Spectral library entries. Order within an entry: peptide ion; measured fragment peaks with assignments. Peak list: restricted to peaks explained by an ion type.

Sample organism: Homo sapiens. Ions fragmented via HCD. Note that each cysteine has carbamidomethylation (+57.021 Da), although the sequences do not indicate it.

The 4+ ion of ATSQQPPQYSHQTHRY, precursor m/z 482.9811
110.072 -> I=13 "Imm-H"
136.076 -> I=14 "Imm-Y"
145.097 -> I=27 "a2"
173.092 -> I=29 "b2"
216.098 -> I=42 "internal SQ"
226.119 -> I=18 "internal QP"
344.159 -> I=13 "internal SQQ"
439.544 -> I=13 "y10^3"
471.894 -> I=40 "y11^3"
472.228 -> I=50 "y11^3 M+1"
475.238 -> I=14 "y3"
516.243 -> I=17 "b5"
546.256 -> I=43 "y8^2"
576.288 -> I=18 "y4"
601.280 -> I=15 "y9-H2O^2"
601.773 -> I=36 "y9-NH3^2"
658.810 -> I=83 "y10^2"
704.346 -> I=21 "y5"
707.337 -> I=100 "y11^2"
762.852 -> I=35 "y12-NH3^2"
928.443 -> I=15 "y7"
1091.503 -> I=15 "y8"
Probability: 0.99

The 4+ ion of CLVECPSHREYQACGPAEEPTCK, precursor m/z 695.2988
102.055 -> I=13 "Imm-E"
133.043 -> I=43 "a1"
246.126 -> I=100 "a2"
253.124 -> I=17 "y4^2"
274.121 -> I=37 "b2"
307.142 -> I=18 "y2"
373.190 -> I=17 "b3"
466.212 -> I=45 "y8^2"
494.721 -> I=17 "y9^2"
505.242 -> I=85 "y4"
520.558 -> I=21 "b12^3"
616.272 -> I=20 "y5-H2O"
634.287 -> I=24 "y5"
716.304 -> I=11 "b11^2"
745.319 -> I=21 "y6-H2O"
763.325 -> I=43 "y6"
780.338 -> I=24 "b12^2"
815.863 -> I=23 "b13^2"
816.357 -> I=26 "y7-H2O"
834.364 -> I=32 "y7"
835.686 -> I=13 "y21^3"
895.872 -> I=12 "b14^2"
896.374 -> I=18 "b14^2 M+1"
924.383 -> I=51 "b15^2"
931.416 -> I=38 "y8"
988.436 -> I=28 "y9"
Probability: 0.99

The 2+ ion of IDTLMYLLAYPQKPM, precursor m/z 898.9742
136.076 -> I=11 "Imm-Y"
197.129 -> I=6 "internal TL-H2O"
215.139 -> I=5 "internal TL"
226.118 -> I=66 "internal PQ"
227.175 -> I=6 "internal LL"
229.118 -> I=13 "b2"
247.111 -> I=49 "y2"
312.154 -> I=25 "b3-H2O"
330.165 -> I=23 "b3"
354.212 -> I=100 "internal PQK"
375.205 -> I=23 "y3"
425.237 -> I=5 "b4-H2O"
461.208 -> I=5 "internal DTLM"
517.276 -> I=22 "internal YPQK"
574.284 -> I=38 "b5"
600.316 -> I=51 "y5"
719.352 -> I=5 "b6-H2O"
737.342 -> I=9 "b6"
763.378 -> I=27 "y6"
832.419 -> I=5 "b7-H2O"
834.419 -> I=5 "y7"
850.432 -> I=15 "b7"
947.510 -> I=16 "y8"
1223.650 -> I=12 "y10"
1354.693 -> I=5 "y11"
Probability: 0.99